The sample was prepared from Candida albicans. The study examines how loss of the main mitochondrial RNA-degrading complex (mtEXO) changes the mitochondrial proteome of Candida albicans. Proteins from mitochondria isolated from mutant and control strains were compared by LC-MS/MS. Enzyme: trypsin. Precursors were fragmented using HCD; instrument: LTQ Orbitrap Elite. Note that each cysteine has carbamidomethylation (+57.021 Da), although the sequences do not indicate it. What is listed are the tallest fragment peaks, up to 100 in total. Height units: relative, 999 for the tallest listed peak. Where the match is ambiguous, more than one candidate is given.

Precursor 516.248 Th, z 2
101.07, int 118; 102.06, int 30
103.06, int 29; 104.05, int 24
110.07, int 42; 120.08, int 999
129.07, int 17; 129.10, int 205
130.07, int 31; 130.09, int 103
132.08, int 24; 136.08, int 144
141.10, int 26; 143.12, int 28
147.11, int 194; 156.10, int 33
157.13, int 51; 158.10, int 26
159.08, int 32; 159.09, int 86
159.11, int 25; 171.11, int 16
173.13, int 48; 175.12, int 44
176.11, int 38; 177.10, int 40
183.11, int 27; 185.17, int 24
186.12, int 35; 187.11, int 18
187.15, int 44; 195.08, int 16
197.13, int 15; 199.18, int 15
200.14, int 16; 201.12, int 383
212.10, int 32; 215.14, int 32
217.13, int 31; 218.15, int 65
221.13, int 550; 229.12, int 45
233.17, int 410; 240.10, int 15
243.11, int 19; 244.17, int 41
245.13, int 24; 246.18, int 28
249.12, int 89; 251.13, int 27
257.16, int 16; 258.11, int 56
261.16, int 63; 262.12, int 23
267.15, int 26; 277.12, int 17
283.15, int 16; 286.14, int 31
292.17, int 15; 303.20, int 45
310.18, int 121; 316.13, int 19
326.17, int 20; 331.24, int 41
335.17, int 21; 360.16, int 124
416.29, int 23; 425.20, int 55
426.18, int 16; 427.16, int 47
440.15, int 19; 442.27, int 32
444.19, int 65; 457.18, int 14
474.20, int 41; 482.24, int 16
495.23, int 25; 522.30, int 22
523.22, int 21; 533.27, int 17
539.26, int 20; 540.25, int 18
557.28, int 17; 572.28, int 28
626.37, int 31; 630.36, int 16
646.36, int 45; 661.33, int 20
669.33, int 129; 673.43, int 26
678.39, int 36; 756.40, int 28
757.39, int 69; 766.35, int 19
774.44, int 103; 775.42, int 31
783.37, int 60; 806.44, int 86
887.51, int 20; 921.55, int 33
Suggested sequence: TFNPFDYK, near certain
Elemental formula: C50H66N10O14
Backbone bonds with an ion: 6 of 7
Protein: Ife2p (IFE2, A0A1D8PSZ0)
Location: 295-302
Protein's organism: Candida albicans
Residues whose order the peaks leave open: T1-F2
Ions assigned: y(1)+ +K (147.11) | y(2)+ +Y (310.18) | y(3)+ +D (425.20) | y(4)+ +F (572.28) | y(5)+ +P (669.33) | y(5)++ (335.17) | y(6)+ +N (783.37) | b(2)+ +TF (249.12) | y(1)-H2O+ (129.10) | y(1)-NH3+ (130.09) | y(2)-H2O+ (292.17) | y(6)-NH3+ (766.35) | a(2)+ (221.13) | internal-PFD (360.16) | internal-NPFD (474.20) | internal-PFDY (523.22) | immonium F (120.08) | immonium Y (136.08)